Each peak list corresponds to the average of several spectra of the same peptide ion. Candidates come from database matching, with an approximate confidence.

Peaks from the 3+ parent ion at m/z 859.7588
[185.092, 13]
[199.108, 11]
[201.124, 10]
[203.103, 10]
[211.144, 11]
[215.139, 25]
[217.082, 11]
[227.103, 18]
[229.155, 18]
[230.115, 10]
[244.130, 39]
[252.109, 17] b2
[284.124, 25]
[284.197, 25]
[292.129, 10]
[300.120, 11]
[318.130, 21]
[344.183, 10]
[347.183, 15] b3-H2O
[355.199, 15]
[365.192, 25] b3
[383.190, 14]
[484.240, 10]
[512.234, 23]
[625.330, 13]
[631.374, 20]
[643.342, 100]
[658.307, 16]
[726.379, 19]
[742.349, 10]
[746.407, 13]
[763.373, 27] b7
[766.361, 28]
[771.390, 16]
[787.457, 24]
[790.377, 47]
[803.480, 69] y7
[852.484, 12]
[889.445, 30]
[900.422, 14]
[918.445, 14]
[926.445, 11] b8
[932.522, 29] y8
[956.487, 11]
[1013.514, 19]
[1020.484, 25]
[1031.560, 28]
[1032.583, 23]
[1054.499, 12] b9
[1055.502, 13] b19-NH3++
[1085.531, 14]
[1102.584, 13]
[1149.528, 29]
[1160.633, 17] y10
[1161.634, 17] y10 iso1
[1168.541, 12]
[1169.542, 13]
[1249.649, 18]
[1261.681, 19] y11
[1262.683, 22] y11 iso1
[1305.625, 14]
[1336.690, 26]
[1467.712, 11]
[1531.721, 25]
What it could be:
#1 HNIPTAEYQN[Deamidated]FTEVEPALAYLR (prob. 99%)
Mods: deamidation on N10; Formula: C117H173N29O37; Backbone bonds with an ion: 9 of 21

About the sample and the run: Organism of origin: Escherichia coli. MS/MS fragmentation: HCD.